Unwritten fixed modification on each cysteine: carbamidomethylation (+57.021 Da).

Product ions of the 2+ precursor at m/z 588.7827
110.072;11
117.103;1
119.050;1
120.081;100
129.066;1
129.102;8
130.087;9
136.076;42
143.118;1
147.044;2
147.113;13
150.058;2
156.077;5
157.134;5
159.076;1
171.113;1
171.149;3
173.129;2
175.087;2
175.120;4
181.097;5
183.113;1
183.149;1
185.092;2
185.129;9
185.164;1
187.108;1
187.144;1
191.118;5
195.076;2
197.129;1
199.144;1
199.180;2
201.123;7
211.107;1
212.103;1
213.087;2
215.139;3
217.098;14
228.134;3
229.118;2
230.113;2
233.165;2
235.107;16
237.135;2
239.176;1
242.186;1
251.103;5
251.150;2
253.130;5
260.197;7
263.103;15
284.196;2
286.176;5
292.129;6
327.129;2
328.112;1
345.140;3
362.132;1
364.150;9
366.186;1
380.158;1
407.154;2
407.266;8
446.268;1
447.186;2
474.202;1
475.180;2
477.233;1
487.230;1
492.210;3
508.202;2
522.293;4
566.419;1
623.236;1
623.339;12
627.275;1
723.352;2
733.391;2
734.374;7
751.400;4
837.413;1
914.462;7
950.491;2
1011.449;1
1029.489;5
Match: FDYQTDFLK - 99%
Modified residues: none
Elemental formula: C56H77N11O17
Theoretical neutral mass: 1175.5499 Da
Error: +0.8 ppm
Explained intensity: 66%
Bond coverage: 8 of 8
Source protein: Glycylpeptide N-tetradecanoyltransferase (LOC118279516, A0A2H1WVX7)
Protein positions: 165-173
Observed mass: 1175.551 Da
Residues the ladder does not order: none
Interpreted peaks: [(120.081, "F immonium"), (129.102, "y1-H2O"), (130.087, "y1-NH3"), (136.076, "Y immonium"), (147.113, "y1"), (212.103, "int QT-H2O"), (230.113, "int QT"), (235.107, "a2"), (242.186, "y2-H2O"), (260.197, "y2"), (263.103, "b2"), (292.129, "int YQ"), (327.129, "int QTD-H2O"), (345.140, "int QTD"), (364.150, "int TDF"), (407.154, "int DYQ"), (407.266, "y3"), (477.233, "int TDFL"), (492.210, "int QTDF"), (508.202, "int DYQT"), (522.293, "y4"), (623.339, "y5"), (733.391, "y6-H2O"), (734.374, "y6-NH3"), (751.400, "y6"), (914.462, "y7"), (1029.489, "y8")]

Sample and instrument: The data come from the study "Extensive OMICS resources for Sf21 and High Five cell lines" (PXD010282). Organisms in this study: Spodoptera frugiperda and Trichoplusia ni. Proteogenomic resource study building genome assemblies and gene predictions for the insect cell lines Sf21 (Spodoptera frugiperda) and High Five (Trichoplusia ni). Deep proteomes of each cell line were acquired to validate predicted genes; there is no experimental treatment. Conditions of this sample: strain: Sf21; material: cells; extract: tryptic peptides, high pH reversed-phase prefractionated; method: MaxQuant Andromeda peak list, HCD FTMS. Enzymatic digestion was performed using trypsin. Where isotope peaks gave a fragment's charge, it was converted to its singly charged m/z.